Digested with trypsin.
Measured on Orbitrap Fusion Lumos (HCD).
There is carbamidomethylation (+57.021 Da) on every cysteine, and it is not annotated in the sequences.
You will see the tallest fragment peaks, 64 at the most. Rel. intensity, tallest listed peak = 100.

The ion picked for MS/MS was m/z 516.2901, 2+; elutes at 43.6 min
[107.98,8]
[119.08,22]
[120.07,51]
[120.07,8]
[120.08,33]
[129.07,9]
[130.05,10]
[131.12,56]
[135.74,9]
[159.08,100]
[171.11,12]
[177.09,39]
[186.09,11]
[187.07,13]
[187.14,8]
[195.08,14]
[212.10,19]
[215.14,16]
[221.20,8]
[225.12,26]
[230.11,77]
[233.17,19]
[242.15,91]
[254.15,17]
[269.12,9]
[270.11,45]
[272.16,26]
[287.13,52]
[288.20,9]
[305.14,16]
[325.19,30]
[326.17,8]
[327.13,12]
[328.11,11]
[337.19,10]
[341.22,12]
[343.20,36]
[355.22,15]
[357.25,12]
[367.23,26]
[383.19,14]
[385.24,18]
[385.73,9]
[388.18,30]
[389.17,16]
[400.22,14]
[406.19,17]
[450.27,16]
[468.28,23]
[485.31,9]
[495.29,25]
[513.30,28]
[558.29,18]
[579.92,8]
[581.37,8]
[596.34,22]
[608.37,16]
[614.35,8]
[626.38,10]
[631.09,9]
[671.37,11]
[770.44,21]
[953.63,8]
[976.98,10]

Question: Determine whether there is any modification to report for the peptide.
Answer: No.

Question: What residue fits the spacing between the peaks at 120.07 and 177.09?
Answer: Measured gap 57.02 versus residue mass 57.02: a match to glycine (G).

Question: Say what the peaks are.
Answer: 120.07 [y1], 159.08 [y2-H2O], 171.11 [internal LG], 177.09 [y2], 186.09 [internal QG], 187.14 [internal TL-CO], 212.10 [internal QT-H2O], 215.14 [internal TL], 225.12 [b2-NH3], 230.11 [internal QT], 242.15 [b2], 254.15 [internal TLG-H2O], 272.16 [internal TLG], 287.13 [y3-H2O], 305.14 [y3], 325.19 [b3-H2O], 326.17 [b3-NH3], 343.20 [b3], 385.24 [internal TLGL], 388.18 [y4-H2O], 389.17 [y4-NH3], 400.22 [internal QTLG], 406.19 [y4], 485.31 [a5], 495.29 [b5-H2O], 513.30 [b5], 558.29 [y6-H2O], 608.37 [b6-H2O], 626.38 [b6], 671.37 [y7-H2O]

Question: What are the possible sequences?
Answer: LQTLGLTQGT [0.99]

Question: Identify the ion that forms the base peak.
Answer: That's y2-H2O at m/z 159.08, in other words the last 2 residues (GT), charge 1+ after loss of water.

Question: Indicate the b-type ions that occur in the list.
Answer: b2, b3, b5 and b6.